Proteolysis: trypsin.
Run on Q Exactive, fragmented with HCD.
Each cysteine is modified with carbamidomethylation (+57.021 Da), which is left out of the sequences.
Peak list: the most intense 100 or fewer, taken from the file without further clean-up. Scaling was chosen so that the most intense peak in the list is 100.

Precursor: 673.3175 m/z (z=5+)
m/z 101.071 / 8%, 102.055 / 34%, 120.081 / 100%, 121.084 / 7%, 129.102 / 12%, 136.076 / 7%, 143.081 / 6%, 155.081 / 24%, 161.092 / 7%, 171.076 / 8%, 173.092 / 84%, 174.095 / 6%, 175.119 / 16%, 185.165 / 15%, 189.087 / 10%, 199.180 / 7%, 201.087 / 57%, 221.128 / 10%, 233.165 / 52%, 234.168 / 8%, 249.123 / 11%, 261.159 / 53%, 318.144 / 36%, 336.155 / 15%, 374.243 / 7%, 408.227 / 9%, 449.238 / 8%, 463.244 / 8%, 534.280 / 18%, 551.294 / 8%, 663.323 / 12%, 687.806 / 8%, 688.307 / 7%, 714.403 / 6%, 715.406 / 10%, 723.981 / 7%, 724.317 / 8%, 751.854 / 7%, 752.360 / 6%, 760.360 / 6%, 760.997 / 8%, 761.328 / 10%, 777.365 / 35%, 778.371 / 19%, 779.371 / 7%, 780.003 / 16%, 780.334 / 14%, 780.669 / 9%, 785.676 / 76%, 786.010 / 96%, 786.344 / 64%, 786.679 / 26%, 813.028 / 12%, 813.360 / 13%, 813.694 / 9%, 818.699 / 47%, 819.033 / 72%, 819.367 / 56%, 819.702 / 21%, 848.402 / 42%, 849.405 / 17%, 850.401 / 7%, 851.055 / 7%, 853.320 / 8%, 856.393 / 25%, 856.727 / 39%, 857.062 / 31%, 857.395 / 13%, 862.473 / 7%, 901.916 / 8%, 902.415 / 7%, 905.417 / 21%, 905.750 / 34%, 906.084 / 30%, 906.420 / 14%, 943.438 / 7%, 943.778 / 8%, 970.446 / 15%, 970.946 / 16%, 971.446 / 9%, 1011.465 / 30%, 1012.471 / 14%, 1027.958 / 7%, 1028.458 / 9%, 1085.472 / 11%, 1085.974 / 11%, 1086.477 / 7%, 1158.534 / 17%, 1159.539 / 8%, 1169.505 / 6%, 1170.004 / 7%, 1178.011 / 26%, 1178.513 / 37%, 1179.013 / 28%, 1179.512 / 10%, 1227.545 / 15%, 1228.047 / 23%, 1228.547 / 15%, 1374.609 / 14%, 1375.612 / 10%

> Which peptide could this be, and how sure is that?
AESTFLFLVGQDDHNWKSEFYANEACKR, probability 99%

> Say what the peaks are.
{"101.07": "Imm-Q", "102.06": "Imm-E", "120.08": "Imm-F", "121.08": "Imm-F+i", "136.08": "Imm-Y", "161.09": "ST-CO internal", "171.08": "ST-H2O internal", "173.09": "a2", "174.10": "a2+i", "175.12": "y1", "189.09": "ST internal", "201.09": "b2", "221.13": "TF-CO internal", "233.17": "FL-CO internal", "234.17": "FL-CO internal+i", "249.12": "TF internal", "261.16": "FL internal", "318.14": "STF-H2O internal", "336.16": "STF internal", "374.24": "LFL internal", "408.23": "FLF internal", "449.24": "STFL internal", "463.24": "y3", "534.28": "y4", "663.32": "y5", "687.81": "y11²⁺", "688.31": "y11²⁺+i", "723.98": "y17³⁺", "724.32": "y17³⁺+i", "751.85": "y12²⁺", "752.36": "y12²⁺+i", "777.37": "y6", "778.37": "y6+i", "779.37": "y6+2i", "785.68": "y19³⁺", "786.01": "y19³⁺+i", "786.34": "y19³⁺+2i", "786.68": "y19³⁺+3i", "818.70": "y20³⁺", "819.03": "y20³⁺+i", "819.37": "y20³⁺+2i", "819.70": "y20³⁺+3i", "848.40": "y7", "849.41": "y7+i", "850.40": "y7+2i", "856.39": "y21³⁺", "856.73": "y21³⁺+i", "857.06": "y21³⁺+2i", "857.40": "y21³⁺+3i", "901.92": "y14²⁺", "902.42": "y14²⁺+i", "905.42": "y22³⁺", "905.75": "y22³⁺+i", "906.08": "y22³⁺+2i", "906.42": "y22³⁺+3i", "970.45": "y15²⁺", "970.95": "y15²⁺+i", "971.45": "y15²⁺+2i", "1011.47": "y8", "1012.47": "y8+i", "1027.96": "y16²⁺", "1028.46": "y16²⁺+i", "1085.47": "y17²⁺", "1085.97": "y17²⁺+i", "1086.48": "y17²⁺+2i", "1158.53": "y9", "1159.54": "y9+i", "1169.51": "y19-NH3²⁺", "1170.00": "y19-NH3²⁺+i", "1178.01": "y19²⁺", "1178.51": "y19²⁺+i", "1179.01": "y19²⁺+2i", "1179.51": "y19²⁺+3i", "1227.55": "y20²⁺", "1228.05": "y20²⁺+i", "1228.55": "y20²⁺+2i", "1374.61": "y11", "1375.61": "y11+i"}

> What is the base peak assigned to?
It is Imm-F at m/z 120.081: the immonium ion of phenylalanine.

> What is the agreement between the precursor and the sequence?
Error +1.5 ppm vs. calculated m/z 673.3165.

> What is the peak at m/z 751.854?
The ion at m/z 751.854 is y12²⁺, corresponding to the last 12 residues (KSEFYANEACKR), charge 2+.

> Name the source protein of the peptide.
Acyl-coenzyme A thioesterase 1 (ACOT1, Q86TX2), residues 314 to 341; the same sequence is also encoded elsewhere (other genes: 1).